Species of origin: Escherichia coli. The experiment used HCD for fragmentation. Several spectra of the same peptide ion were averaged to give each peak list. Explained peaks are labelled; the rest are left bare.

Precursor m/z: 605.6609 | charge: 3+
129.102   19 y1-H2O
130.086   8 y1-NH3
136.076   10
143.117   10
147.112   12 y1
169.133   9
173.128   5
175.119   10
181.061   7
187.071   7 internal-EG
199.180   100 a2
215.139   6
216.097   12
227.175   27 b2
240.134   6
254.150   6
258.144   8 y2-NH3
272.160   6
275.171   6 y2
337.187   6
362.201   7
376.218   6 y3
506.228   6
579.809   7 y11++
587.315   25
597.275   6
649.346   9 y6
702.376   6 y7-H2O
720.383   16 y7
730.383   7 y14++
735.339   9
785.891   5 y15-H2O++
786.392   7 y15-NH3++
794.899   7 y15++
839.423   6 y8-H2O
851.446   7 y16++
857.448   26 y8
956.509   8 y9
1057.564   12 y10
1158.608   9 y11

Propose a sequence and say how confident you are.
IIEGLMTTVHATTATQK
Confidence: secure, 99%

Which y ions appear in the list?
y1, y2, y3, y6, y7, y8, y9, y10, y11, y14, y15 and y16.

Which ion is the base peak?
It is a2 at m/z 199.180: the first 2 residues (II), charge 1+, minus CO.